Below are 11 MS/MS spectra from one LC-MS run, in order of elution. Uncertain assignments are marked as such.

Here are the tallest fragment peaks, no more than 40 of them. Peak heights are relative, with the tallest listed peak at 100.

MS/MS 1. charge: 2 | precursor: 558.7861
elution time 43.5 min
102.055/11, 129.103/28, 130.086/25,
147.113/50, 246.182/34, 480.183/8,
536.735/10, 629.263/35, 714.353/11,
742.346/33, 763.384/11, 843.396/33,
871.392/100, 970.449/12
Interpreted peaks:
imm. E: 102.055
y1-H2O: 129.103
y1-NH3: 130.086
y1: 147.113
y2: 246.182
b5: 629.263
a6: 714.353
b6: 742.346
a7: 843.396
b7: 871.392
b8: 970.449
Candidate peptides:
- [Formyl]-SNRENIEVK - 0.75
- S[Formyl]NRENIEVK - 0.05
These differ only in where the modification sits.

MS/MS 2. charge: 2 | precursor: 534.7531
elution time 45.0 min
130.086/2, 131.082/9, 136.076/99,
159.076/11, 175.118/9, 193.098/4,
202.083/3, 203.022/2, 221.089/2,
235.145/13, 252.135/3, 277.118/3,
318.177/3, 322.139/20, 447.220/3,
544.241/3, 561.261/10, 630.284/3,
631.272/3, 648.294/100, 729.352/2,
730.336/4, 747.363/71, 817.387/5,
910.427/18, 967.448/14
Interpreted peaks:
a2: 131.082
imm. Y: 136.076
b2: 159.076
y1: 175.118
int SN: 202.083
y2: 318.177
b3: 322.139
y3: 447.220
y4-NH3: 544.241
y4: 561.261
y5-H2O: 630.284
y5-NH3: 631.272
y5: 648.294
y6-H2O: 729.352
y6-NH3: 730.336
y6: 747.363
y7: 910.427
y8: 967.448
Candidate peptides:
- TGYVSNEE[Methyl]R - 0.85
Formula: C44H69N13O18; Intensity explained: 92%; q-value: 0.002; Protein: Respiratory supercomplex factor 2, mitochondrial (RCF2, P53721); Location: 208-216

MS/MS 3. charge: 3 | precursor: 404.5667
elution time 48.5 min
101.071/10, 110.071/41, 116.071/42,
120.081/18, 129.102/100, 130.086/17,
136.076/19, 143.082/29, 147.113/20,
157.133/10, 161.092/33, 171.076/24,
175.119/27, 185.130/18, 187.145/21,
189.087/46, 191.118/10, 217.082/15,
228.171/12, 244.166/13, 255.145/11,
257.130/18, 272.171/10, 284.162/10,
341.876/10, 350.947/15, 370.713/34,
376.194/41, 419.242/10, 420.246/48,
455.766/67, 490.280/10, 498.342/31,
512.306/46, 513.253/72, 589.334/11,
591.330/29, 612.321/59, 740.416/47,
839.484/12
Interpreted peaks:
imm. H: 110.071
int LA-CO: 157.133
a2: 161.092
b2-H2O: 171.076
y1: 175.119
int LA: 185.130
b2: 189.087
int VK: 228.171
y5++: 257.130
b3-H2O: 284.162
y10+++: 341.876
y7++: 370.713
y4: 376.194
y8++: 420.246
y9++: 455.766
y10++: 512.306
y5: 513.253
y6: 612.321
y7: 740.416
y8: 839.484
Candidate peptides:
- STLAVKVHGGSR - 0.99
Formula: C51H90N18O16; Intensity explained: 60%; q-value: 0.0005; Protein: Cytochrome b-c1 complex subunit 2, mitochondrial (QCR2, P07257); Location: 29-40

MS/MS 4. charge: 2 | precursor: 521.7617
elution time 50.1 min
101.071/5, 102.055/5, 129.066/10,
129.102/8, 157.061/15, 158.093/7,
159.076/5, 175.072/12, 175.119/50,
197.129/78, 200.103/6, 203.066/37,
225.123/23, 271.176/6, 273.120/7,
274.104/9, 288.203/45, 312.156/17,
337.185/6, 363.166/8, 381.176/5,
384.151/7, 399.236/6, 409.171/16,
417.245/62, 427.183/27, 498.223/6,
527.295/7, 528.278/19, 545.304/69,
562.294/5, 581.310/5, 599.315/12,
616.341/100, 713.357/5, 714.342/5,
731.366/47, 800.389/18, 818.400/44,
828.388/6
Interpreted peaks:
imm. Q: 101.071
imm. E: 102.055
y1-NH3: 158.093
int SD-CO: 175.072
y1: 175.119
a2: 197.129
int AQ: 200.103
int SD: 203.066
b2: 225.123
y2-NH3: 271.176
int SDA: 274.104
y2: 288.203
b3: 312.156
y3-H2O: 399.236
b4-H2O: 409.171
y3: 417.245
b4: 427.183
b5: 498.223
y4-H2O: 527.295
y4-NH3: 528.278
y4: 545.304
y5-NH3: 599.315
y5: 616.341
y6-H2O: 713.357
y6-NH3: 714.342
y6: 731.366
y7-H2O: 800.389
y7: 818.400
Candidate peptides:
- [Glu->pyro-Glu]-EISDAQEIR - 0.75

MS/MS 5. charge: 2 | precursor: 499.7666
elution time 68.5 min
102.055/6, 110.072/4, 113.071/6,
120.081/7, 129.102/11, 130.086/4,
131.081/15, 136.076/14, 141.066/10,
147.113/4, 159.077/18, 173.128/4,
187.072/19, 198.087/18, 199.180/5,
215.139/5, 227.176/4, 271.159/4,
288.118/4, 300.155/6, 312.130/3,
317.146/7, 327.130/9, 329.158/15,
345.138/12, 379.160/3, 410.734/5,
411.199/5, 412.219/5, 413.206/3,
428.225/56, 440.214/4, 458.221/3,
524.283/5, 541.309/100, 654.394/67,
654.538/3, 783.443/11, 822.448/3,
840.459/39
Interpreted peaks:
imm. E: 102.055
a2: 131.081
b2-H2O: 141.066
b2: 159.077
int GE: 187.072
b3-H2O: 198.087
int IL-CO: 199.180
int IL: 227.176
y5++: 271.159
int TGE: 288.118
int GEI: 300.155
y3-NH3: 312.130
a4: 317.146
b4-H2O: 327.130
y3: 329.158
b4: 345.138
y4-NH3: 411.199
y8-NH3++: 412.219
y4: 428.225
b5-H2O: 440.214
b5: 458.221
y5-NH3: 524.283
y5: 541.309
y6: 654.394
y7: 783.443
y8-H2O: 822.448
y8: 840.459
Candidate peptides:
- GTGEILVN[Ammonia-loss]GR - 0.70

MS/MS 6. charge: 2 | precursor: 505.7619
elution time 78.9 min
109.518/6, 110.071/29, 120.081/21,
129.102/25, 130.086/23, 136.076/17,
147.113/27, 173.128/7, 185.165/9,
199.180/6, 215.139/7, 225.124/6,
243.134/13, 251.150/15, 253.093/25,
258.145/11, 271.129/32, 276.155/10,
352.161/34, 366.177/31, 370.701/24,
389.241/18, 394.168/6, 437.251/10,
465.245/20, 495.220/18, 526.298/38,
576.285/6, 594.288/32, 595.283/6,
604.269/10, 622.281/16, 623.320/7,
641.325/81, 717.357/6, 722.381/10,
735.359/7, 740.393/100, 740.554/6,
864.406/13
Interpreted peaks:
imm. H: 110.071
y1-H2O: 129.102
y1-NH3: 130.086
y1: 147.113
a2: 243.134
int HL: 251.150
int DH: 253.093
y2-H2O: 258.145
b2: 271.129
y2: 276.155
int VDH: 352.161
int DHL: 366.177
y6++: 370.701
y3: 389.241
int IVDH: 465.245
int DHLE: 495.220
y4: 526.298
a5: 594.288
b5-H2O: 604.269
b5: 622.281
y5-H2O: 623.320
y5: 641.325
b6-H2O: 717.357
y6-H2O: 722.381
b6: 735.359
y6: 740.393
b7: 864.406
Candidate peptides:
- [Formyl]-EIVDHLEK - 0.85
Formula: C44H71N11O16; Intensity explained: 86%; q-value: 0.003; Protein: 2-oxoglutarate dehydrogenase, mitochondrial (KGD1, P20967); Location: 199-206

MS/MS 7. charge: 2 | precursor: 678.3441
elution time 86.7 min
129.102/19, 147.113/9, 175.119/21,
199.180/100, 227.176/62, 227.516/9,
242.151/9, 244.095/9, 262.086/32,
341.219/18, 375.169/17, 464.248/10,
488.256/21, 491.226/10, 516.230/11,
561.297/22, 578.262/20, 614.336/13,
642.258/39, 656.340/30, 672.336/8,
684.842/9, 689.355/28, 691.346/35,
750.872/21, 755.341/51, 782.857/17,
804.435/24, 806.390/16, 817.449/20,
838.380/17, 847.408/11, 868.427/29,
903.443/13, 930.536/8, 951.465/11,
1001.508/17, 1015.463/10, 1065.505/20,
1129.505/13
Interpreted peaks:
y1-H2O: 129.102
y1: 147.113
a2: 199.180
b2: 227.176
int NM[Oxidation]: 262.086
b3: 341.219
y3-NH3: 375.169
b4: 488.256
y5: 642.258
y6: 755.341
y7: 868.427
y8-CH4SO: 951.465
y8: 1015.463
y9-CH4SO: 1065.505
y9: 1129.505
Candidate peptides:
- LLNM[Oxidation]ILSM[Dioxidation]MNK - 0.50
- LLNM[Oxidation]ILSMM[Dioxidation]NK - 0.35
These differ only in where the modification sits.
Protein: Small ribosomal subunit protein uS3m (VAR1, P02381); Location: 5-15

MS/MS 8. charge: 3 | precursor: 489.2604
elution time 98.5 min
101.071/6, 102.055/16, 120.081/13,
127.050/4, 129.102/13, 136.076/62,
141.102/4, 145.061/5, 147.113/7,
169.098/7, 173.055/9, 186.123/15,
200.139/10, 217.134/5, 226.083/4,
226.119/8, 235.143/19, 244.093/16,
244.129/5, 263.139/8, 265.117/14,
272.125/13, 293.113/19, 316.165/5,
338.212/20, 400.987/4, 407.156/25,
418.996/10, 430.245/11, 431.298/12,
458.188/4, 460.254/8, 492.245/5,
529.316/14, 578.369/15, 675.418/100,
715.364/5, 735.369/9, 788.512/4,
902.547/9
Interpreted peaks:
imm. E: 102.055
imm. F: 120.081
y1-H2O: 129.102
imm. Y: 136.076
a2: 145.061
y1: 147.113
b2: 173.055
int EN-H2O: 226.083
int VY-CO: 235.143
int EN: 244.093
a3: 244.129
int VY: 263.139
int YE-CO: 265.117
b3: 272.125
int YE: 293.113
y5++: 338.212
int YEN: 407.156
int PFK[Carbamidomethyl]: 430.245
y3: 431.298
int PFK[Carbamidomethyl]V: 529.316
y4: 578.369
y5: 675.418
y6: 788.512
y7: 902.547
Candidate peptides:
- DGVYENIPFK[Carbamidomethyl]VK - 0.75

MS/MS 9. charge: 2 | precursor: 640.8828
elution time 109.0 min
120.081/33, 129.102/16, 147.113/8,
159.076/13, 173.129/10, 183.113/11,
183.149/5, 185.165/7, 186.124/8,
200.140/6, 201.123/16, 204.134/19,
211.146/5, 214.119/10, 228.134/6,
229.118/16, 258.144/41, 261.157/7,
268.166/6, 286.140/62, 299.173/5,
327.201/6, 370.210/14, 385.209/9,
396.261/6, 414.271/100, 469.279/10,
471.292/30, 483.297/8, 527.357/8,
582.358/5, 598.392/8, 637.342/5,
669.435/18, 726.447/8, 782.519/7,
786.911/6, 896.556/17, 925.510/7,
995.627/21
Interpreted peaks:
y1-H2O: 129.102
y1: 147.113
int IP-CO: 183.149
y2-H2O: 186.124
int NL-CO: 200.140
y2: 204.134
int IP: 211.146
int VN: 214.119
int NL: 228.134
a2: 258.144
int PLG: 268.166
b2: 286.140
int NLA: 299.173
int VNL: 327.201
int NLAA: 370.210
b3: 385.209
y4-H2O: 396.261
y4: 414.271
y5: 527.357
y6: 598.392
y7: 669.435
y8: 782.519
y9: 896.556
y10: 995.627
Candidate peptides:
- VE[Carbamidomethyl]VNLAAIPLGK - 0.35
- [Carbamidomethyl]-VEVNLAAIPLGK - 0.35
These differ only in where the modification sits.

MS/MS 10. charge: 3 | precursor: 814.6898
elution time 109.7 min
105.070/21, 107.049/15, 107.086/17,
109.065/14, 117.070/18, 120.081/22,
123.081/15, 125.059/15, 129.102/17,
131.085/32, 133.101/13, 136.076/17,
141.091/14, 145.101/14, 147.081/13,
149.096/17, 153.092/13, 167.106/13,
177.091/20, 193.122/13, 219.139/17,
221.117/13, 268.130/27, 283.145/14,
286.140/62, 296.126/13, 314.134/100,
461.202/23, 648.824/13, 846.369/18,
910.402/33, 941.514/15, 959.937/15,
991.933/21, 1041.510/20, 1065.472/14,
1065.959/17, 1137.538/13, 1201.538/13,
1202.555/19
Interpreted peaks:
imm. F: 120.081
y1-H2O: 129.102
imm. Y: 136.076
a3: 286.140
b3-H2O: 296.126
b3: 314.134
b4: 461.202
y12-H2O++: 648.824
y10: 1041.510
y11: 1201.538
Candidate peptides:
- [Formyl]-EGVFYGAC[Carbamidomethyl]SELC[Carbamidomethyl]GTGHANM[Oxidation]PIK - 0.35

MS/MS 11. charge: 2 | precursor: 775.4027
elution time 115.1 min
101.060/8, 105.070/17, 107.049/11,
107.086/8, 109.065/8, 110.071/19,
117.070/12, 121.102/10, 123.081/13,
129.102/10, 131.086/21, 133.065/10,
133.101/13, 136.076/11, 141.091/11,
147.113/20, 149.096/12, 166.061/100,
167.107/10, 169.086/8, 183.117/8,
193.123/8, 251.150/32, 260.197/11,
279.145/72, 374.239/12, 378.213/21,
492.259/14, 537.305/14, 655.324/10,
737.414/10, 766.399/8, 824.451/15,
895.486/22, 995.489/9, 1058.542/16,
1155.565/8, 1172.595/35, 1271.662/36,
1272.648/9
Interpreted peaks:
imm. H: 110.071
y1-H2O: 129.102
imm. Y: 136.076
y1: 147.113
b1: 166.061
a2: 251.150
y2: 260.197
b2: 279.145
y3: 374.239
b3: 378.213
b4: 492.259
y4: 537.305
b5: 655.324
y6: 737.414
p-H2O++: 766.399
y7: 824.451
y8: 895.486
b9-H2O: 995.489
y9: 1058.542
y10-NH3: 1155.565
y10: 1172.595
y11: 1271.662
Candidate peptides:
- [Formyl]-HIVNYASSLYNLK - 0.90
Formula: C71H108N18O21; Intensity explained: 72%; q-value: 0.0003; Protein: Small ribosomal subunit protein mS43 (MRP1, P10662); Location: 79-91

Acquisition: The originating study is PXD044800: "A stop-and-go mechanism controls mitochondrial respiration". Organism(s): Saccharomyces cerevisiae. Conditions of this sample: material: mitochondria. Proteolysis: trypsin. Acquisition was done on Orbitrap Exploris 480.